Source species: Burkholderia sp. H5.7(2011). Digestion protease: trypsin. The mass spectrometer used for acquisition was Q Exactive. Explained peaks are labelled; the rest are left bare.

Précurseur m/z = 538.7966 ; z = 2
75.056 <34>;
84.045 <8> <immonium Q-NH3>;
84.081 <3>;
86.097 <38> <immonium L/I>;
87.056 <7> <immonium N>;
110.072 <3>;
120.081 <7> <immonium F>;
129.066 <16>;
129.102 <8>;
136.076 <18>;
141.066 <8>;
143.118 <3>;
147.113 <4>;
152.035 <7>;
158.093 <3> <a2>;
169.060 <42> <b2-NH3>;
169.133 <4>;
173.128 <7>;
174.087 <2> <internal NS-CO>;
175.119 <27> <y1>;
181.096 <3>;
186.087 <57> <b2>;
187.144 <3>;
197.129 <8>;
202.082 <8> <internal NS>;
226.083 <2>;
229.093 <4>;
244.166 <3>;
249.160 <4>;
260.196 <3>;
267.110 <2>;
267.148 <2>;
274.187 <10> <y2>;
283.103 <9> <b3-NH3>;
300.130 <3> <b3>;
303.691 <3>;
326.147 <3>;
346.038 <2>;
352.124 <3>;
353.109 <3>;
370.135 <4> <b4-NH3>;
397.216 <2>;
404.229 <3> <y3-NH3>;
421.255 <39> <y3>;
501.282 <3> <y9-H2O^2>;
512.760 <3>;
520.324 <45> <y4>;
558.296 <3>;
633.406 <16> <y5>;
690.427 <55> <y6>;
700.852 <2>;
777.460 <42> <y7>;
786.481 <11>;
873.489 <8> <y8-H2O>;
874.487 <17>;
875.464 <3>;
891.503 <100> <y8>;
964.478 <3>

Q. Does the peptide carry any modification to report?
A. No, none.

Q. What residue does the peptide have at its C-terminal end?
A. Arginine, R.

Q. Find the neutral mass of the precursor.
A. Multiplying (m/z − 1.00728) by 2 gives a neutral mass of 1075.579 Da.

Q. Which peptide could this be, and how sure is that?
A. GQNSGLVFVR
Confidence: 99%

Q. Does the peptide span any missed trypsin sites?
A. No site was missed.

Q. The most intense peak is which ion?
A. The ion at m/z 891.503 is y8, corresponding to the last 8 residues (NSGLVFVR), charge 1+.